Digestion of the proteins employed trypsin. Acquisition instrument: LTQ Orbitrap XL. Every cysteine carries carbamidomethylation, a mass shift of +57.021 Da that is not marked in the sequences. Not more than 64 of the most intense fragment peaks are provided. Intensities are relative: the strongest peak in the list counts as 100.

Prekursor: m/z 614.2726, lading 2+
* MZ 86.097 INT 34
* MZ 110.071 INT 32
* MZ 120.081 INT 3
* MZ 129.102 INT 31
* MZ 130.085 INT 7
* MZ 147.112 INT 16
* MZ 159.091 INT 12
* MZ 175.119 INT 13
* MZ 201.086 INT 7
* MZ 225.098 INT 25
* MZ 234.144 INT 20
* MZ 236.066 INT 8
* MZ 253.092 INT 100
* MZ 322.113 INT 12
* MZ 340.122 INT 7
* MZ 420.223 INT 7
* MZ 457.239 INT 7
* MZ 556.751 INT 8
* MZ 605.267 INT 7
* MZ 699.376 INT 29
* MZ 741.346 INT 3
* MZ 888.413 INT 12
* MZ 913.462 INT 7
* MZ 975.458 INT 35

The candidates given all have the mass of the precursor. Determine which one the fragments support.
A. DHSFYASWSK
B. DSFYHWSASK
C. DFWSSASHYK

DHSFYASWSK, listed as A. The number of matched b and y ions is 9 for A, 3 for B and 2 for C.

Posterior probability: 99%
Explained peaks: y1 = 147.11, y2 = 234.14, y3 = 420.22, y6 = 741.35, y7 = 888.41, y8 = 975.46, y9 2+ = 556.75, b2 = 253.09, b3 = 340.12, y1-H2O = 129.10, y1-NH3 = 130.09, b3-H2O = 322.11, a2 = 225.10, p-H2O 2+ = 605.27, H immonium = 110.07, F immonium = 120.08, W immonium = 159.09